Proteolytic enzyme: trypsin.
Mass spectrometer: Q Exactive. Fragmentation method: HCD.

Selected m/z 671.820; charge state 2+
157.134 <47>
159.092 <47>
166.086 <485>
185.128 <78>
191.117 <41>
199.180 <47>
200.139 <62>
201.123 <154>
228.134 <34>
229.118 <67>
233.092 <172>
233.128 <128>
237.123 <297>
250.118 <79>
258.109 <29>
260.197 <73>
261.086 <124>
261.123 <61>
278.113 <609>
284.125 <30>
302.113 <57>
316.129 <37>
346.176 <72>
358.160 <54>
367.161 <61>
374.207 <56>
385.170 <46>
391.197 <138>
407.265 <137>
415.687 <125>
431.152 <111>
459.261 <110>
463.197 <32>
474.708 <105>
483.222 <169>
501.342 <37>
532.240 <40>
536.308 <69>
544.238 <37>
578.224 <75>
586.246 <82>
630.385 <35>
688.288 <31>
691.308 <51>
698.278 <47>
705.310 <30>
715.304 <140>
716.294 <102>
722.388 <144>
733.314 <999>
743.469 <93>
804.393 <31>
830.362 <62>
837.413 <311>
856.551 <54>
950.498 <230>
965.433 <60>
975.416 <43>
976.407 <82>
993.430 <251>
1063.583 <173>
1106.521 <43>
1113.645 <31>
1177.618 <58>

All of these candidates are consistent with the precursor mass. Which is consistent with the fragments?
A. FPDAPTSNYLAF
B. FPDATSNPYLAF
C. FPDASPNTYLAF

Option B: FPDATSNPYLAF.

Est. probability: 0.98
Peak labels: 166.086 (y1) | 237.123 (y2) | 284.125 (internal PDA) | 374.207 (internal PYL) | 385.170 (internal PDAT) | 532.240 (b5) | 586.246 (internal PDATSN) | 715.304 (b7-18) | 716.294 (b7-17) | 733.314 (b7) | 830.362 (b8) | 965.433 (a9) | 975.416 (b9-18) | 976.407 (b9-17) | 993.430 (b9) | 1106.521 (b10)